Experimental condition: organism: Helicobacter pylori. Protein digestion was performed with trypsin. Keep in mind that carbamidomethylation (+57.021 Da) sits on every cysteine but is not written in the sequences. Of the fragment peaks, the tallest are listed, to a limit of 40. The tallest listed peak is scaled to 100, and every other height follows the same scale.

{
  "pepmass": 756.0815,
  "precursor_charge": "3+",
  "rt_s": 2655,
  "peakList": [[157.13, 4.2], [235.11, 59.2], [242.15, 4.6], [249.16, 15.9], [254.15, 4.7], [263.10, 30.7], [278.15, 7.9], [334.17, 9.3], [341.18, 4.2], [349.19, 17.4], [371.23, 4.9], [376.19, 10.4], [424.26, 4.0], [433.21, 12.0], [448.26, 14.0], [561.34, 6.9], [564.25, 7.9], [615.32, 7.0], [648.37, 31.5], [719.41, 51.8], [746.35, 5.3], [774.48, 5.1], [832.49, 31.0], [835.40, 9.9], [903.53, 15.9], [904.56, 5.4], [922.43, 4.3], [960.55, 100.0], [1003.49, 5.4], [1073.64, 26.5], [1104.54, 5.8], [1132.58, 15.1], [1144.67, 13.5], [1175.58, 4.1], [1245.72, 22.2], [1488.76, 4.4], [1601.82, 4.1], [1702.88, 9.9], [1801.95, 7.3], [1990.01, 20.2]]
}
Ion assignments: 235.11 a2 | 242.15 int AIG | 263.10 b2 | 278.15 y2 | 349.19 y3 | 371.23 int LASV | 376.19 b3 | 433.21 b4 | 448.26 y4 | 561.34 y5 | 564.25 b5 | 648.37 y6 | 719.41 y7 | 746.35 b7-H2O | 832.49 y8 | 835.40 b8 | 903.53 y9 | 922.43 b9 | 960.55 y10 | 1003.49 b10-H2O | 1073.64 y11 | 1104.54 b11-H2O | 1144.67 y12 | 1175.58 b12-H2O | 1245.72 y13
Peptide matches: {"DFLGMSLASVTAIGAIASLVAMK": "near certain"}
Modifications: none
Theoretical neutral mass: 2265.2113 Da
Error: +5.0 ppm
Explained intensity: 81%
Cleavages seen: 18 of 22
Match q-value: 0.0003
Observed mass: 2265.223 Da
Looks chimeric with: LYGMVTLDQIHEIMQTFVK, 3+, precursor 756.06. Ions: 334.17 b3 | 1132.58 y9 | 1601.82 y13 | 1702.88 y14 | 1801.95 y15 | 1990.01 y17